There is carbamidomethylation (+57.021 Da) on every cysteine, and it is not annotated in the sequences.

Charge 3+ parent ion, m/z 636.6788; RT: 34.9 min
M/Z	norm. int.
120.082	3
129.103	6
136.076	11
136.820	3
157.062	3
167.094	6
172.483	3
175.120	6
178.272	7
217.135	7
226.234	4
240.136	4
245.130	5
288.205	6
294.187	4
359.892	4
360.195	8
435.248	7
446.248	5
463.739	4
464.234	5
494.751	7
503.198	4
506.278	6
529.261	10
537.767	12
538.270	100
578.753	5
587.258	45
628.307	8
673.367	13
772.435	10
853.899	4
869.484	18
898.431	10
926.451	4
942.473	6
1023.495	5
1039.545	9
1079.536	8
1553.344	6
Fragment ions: 175.120: y1+ | 288.205: y2+ | 673.367: y6+ | 772.435: y7+ | 869.484: y8+ | 435.248: y8++ | 240.136: b2+ | 926.451: b8+ | 463.739: b8++ | 1039.545: b9+
Rank 1: [-17.0265]-QKETVKNDLPVNEAAIR 0.90
Mods: cyclisation to pyroglutamate on the N-terminus; Calculated monoisotopic mass: 1907.0112 Da; Matched intensity: 20%; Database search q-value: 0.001; Species: Homo sapiens; Residues the ladder does not order: Q1-K2, E3-D8, N12-A15

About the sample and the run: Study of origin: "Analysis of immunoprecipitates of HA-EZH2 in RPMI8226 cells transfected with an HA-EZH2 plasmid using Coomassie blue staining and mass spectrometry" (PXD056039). The sample was sourced from Homo sapiens. The sample: strain: RPMI8226; material: myeloma cell line immunoprecipitate; genotype: transfected with HA-EZH2 plasmid; treatment: anti-HA immunoprecipitation (bait HA-EZH2); extract: anti-HA immunoprecipitate, SDS-PAGE gel band, trypsin digest. Protein digestion was performed with trypsin. Data were collected with HCD fragmentation on LTQ Orbitrap.